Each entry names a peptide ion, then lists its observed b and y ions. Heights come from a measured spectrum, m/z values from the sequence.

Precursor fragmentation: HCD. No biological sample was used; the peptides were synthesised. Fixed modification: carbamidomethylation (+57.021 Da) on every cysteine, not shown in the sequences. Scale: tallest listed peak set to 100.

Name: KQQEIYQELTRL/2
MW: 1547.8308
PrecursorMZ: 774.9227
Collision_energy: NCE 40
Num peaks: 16
257.1608 39 b2
288.2030 15 y2
385.2194 15 b3
389.2507 43 y3
502.3347 46 y4
514.2620 7 b4
518.2953 9 y8^2
627.3461 4 b5
631.3774 30 y5
759.4359 39 y6
790.4094 2 b6
922.4993 100 y7
1035.5834 52 y8
1164.6259 39 y9
1292.6844 46 y10
1420.7430 11 y11

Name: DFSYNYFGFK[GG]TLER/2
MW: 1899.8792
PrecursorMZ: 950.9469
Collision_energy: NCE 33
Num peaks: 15
175.1190 21 y1
263.1026 29 b2
350.1347 26 b3
417.2456 8 y3
482.7642 5 y7^2
518.2933 14 y4
760.4312 16 y5
790.3043 9 b6
907.4996 14 y6
964.5211 94 y7
1111.5895 100 y8
1274.6528 50 y9
1388.6957 34 y10
1551.7590 8 y11
1638.7911 8 y12

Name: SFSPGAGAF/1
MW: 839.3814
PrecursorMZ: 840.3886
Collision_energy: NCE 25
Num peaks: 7
322.1397 1 b3
476.2140 1 b5
519.2562 100 y6
547.2511 7 b6
604.2725 4 b7
606.2882 22 y7
675.3097 11 b8

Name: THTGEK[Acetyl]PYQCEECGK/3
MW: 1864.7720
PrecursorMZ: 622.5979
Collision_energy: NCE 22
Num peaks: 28
147.1128 2 y1
204.1343 8 y2
239.1139 7 b2
340.1616 4 b3
348.6692 40 b6^2
364.1649 8 y3
391.6440 11 y6^2
397.1956 26 b7^2
455.6733 19 y7^2
478.7273 30 b8^2
493.2075 8 y4
526.2256 5 b5
542.7565 36 b9^2
585.7313 100 y9^2
670.7841 6 y10^2
687.2932 6 b11^2
696.3311 95 b6
751.8145 6 b12^2
763.8162 1 y12^2
782.2808 79 y6
814.3400 10 y13^2
831.8298 9 b13^2
860.3405 2 b14^2
910.3394 47 y7
956.4472 17 b8
1073.4027 9 y8
1084.5059 6 b9
1170.4554 22 y9

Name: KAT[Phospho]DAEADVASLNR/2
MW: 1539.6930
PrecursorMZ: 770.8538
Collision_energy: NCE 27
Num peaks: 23
175.1190 15 y1
200.1394 75 b2
289.1619 7 y2
381.1534 37 b3
402.2459 9 y3
489.2780 24 y4
496.1803 60 b4
560.3151 44 y5
567.2174 26 b5
659.3835 72 y6
696.2600 40 b6
767.2971 16 b7
774.4105 46 y7
845.4476 75 y8
882.3241 35 b8
974.4902 61 y9
981.3925 14 b9
1045.5272 100 y10
1052.4296 17 b10
1139.4617 5 b11
1160.5542 93 y11
1341.5682 17 y12
1412.6053 9 y13

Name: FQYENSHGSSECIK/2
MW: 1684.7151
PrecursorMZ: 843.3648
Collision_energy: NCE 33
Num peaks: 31
147.1128 27 y1
260.1969 14 y2
276.1343 100 b2
420.2275 17 y3
439.1976 18 b3
459.2109 5 y8^2
502.7269 3 y9^2
549.2701 4 y4
559.7484 9 y10^2
568.2402 6 b4
569.2334 3 b10^2
624.2697 9 y11^2
636.3021 12 y5
705.8013 51 y12^2
713.7700 4 b12^2
723.3342 17 y6
769.3151 4 b6
769.8306 8 y13^2
770.3121 7 b13^2
780.3557 65 y7
906.3741 8 b7
917.4146 36 y8
963.3955 5 b8
1004.4466 27 y9
1050.4275 6 b9
1118.4895 31 y10
1247.5321 25 y11
1266.5022 7 b11
1410.5955 52 y12
1426.5328 11 b12
1539.6169 5 b13

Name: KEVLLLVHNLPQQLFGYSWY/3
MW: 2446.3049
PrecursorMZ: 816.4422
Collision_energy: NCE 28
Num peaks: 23
182.0812 64 y1
258.1448 3 b2
357.2133 4 b3
368.1605 63 y2
455.1925 23 y3
470.2973 4 b4
523.8215 12 b9^2
580.3635 18 b10^2
583.3813 6 b5
618.2559 4 y4
675.2773 5 y5
692.9192 15 b12^2
696.4655 7 b6
756.9485 66 b13^2
795.5339 9 b7
813.4905 100 b14^2
822.3457 8 y6
887.0247 69 b15^2
915.5355 73 b16^2
997.0671 68 b17^2
1040.5831 68 b18^2
1133.6228 11 b19^2
1159.7197 25 b10

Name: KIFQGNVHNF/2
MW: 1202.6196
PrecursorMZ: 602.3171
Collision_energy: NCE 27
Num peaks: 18
166.0863 5 y1
242.1863 16 b2
280.1292 30 y2
389.2547 7 b3
408.1934 4 y7^2
417.1881 38 y3
462.7561 48 b8^2
481.7276 5 y8^2
516.2565 7 y4
517.3133 3 b4
519.7776 90 b9^2
630.2994 4 y5
687.3209 34 y6
787.4461 37 b7
815.3795 19 y7
924.5050 44 b8
962.4479 100 y8
1075.5320 31 y9

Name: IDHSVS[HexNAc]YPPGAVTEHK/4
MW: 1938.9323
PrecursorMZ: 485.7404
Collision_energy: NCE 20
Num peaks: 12
284.1717 1 y2
366.1772 2 b3
419.7245 3 y8^2
468.2509 100 y9^2
514.2620 5 y4
549.7825 3 y10^2
552.2776 1 b5
613.3304 8 y5
684.3675 3 y6
741.3890 9 y7
838.4418 41 y8
935.4945 4 y9

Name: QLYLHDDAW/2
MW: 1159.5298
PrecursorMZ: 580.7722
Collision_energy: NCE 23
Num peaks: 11
205.0972 100 y1
242.1499 10 b2
276.1343 14 y2
460.2009 2 y7^2
478.7273 8 b8^2
643.2471 9 y5
756.3311 10 y6
885.4101 4 b7
919.3945 31 y7
956.4472 38 b8
1032.4785 5 y8

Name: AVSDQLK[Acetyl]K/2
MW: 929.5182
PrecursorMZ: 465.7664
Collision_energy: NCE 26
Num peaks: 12
147.1128 6 y1
171.1128 26 b2
258.1448 3 b3
317.2183 7 y2
380.7136 6 y6^2
430.2478 3 y7^2
430.3024 5 y3
558.3610 7 y4
614.3144 4 b6
673.3879 9 y5
760.4199 100 y6
859.4883 2 y7

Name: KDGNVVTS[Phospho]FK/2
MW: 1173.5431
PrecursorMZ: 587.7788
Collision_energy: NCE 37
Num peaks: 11
147.1128 100 y1
244.1292 39 b2
294.1812 58 y2
301.1506 11 b3
415.1936 14 b4
461.1796 3 y3
514.2620 64 b5
613.3304 89 b6
661.2957 8 y5
714.3781 3 b7
1046.4554 6 y9